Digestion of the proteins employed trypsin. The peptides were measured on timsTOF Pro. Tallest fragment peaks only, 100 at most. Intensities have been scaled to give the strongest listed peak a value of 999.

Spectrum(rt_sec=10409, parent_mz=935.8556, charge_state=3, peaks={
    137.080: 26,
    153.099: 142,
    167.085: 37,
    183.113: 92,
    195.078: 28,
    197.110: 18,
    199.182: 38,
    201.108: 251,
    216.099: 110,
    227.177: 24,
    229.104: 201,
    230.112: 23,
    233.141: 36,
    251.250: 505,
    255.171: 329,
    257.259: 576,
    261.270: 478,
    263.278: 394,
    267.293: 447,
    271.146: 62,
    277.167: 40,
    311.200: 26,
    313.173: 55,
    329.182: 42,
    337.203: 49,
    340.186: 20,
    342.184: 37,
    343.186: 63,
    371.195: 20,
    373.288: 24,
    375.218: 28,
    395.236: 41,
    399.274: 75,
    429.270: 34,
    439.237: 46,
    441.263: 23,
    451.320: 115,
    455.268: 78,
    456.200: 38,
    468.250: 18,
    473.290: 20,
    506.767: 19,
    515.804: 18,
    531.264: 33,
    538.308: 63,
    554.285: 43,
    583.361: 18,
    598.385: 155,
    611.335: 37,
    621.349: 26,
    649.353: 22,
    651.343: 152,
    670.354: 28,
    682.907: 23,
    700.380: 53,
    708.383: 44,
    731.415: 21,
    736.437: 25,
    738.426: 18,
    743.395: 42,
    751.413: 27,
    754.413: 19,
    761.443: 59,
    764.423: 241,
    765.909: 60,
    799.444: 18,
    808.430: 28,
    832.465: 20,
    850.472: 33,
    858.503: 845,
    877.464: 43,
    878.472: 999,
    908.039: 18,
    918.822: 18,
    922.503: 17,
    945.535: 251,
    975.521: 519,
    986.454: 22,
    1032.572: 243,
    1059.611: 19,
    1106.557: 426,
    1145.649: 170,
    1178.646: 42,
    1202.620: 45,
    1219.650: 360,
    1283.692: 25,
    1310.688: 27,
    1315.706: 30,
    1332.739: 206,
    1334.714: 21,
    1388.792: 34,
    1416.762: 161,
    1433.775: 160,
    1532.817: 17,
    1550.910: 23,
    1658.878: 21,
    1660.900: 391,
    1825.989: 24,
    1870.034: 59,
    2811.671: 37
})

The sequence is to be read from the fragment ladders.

The precursor ion at m/z 935.8556 carries charge 3+, so its neutral mass is 2804.545 Da.

y ladder, starting at 19.018 for water plus a proton, read from the C-terminus:
y1 451.320: +432.302 = K(+304.21)
y2 598.385: +147.065 = F
y3 761.443: +163.058 = Y
y4 858.503: +97.060 = P
y5 945.535: +87.032 = S
y6 1032.572: +87.037 = S
y7 1145.649: +113.077 = L/I
Difference between MH+ and the last y ion: 1659.90 = a stretch of undetermined residues

Beginning at a proton (1.007), read the b ions from the N-terminus:
b? 651.343: +650.336 = perhaps C(+57.02) + W, after taking off the terminal +304.21 (order unknown)
b? 764.423: +113.080 = L/I
b? 878.472: +114.049 = N
b? 975.521: +97.049 = P
b? 1106.557: +131.036 = M
b? 1219.650: +113.093 = L/I
b? 1332.739: +113.089 = L/I
b? 1433.775: +101.036 = T
b? 1660.900: +227.125 = perhaps A + R, or L/I + N, or Q + V (order unknown)

That gives <650.336>LNPMLLT<227.125>LSSPYFK[TMTpro]; these steps do not settle the rest. Each L may be isoleucine.

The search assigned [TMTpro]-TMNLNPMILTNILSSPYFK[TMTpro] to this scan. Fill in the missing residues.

650.336: [TMTpro]-TMN, 650.338 by calculation
227.125: NI, 227.127 by calculation
Peptide mass: 2804.547 Da (calculated).

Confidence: very high, 99%
Peak labels: {"451.320": "y1", "598.385": "y2", "761.443": "y3", "858.503": "y4", "945.535": "y5", "1032.572": "y6", "1145.649": "y7", "651.343": "b3", "764.423": "b4", "878.472": "b5", "975.521": "b6", "1106.557": "b7", "1219.650": "b8", "1332.739": "b9", "1433.775": "b10", "1660.900": "b12", "621.349": "y8-NH3(2+)", "1202.620": "b8-NH3", "1315.706": "b9-NH3", "1416.762": "b10-NH3", "736.437": "a4", "850.472": "a5", "216.099": "int. TN", "329.182": "int. LTN", "342.184": "int. PMI", "455.268": "int. PMIL", "670.354": "int. PMILTN"}